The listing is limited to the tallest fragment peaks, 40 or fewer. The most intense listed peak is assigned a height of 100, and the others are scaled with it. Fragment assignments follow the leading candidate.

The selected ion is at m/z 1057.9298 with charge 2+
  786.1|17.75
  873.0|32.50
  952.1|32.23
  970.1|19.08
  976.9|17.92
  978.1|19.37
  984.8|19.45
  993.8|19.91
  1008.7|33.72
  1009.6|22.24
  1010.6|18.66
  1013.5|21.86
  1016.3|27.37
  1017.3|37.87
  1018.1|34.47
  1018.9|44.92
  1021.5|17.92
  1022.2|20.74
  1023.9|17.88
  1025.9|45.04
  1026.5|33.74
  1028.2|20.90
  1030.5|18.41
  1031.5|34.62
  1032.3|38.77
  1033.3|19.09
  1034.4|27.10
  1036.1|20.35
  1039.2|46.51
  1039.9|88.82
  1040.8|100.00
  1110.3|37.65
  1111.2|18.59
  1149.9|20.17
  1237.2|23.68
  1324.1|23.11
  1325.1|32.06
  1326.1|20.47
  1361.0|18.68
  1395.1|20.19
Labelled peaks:
  786.1 y6
  873.0 y7 +S
  1036.1 y8 +Y
  1237.2 y10 +SN
  1324.1 y11 +S
Call: SM(+15.99)GLAEDASSNYSDM(+15.99)DYVK
ID confidence: 0.90
Error: -0.3 ppm | Matched intensity: 10% | Cleavages seen: 5 of 18 | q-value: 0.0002 | Precursor neutral mass: 2113.845 Da

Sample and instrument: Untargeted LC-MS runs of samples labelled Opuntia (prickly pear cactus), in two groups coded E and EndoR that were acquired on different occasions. enzyme=trypsin. The peptide ions were fragmented by CID. The fragment scans are low resolution (about ±0.5 m/z).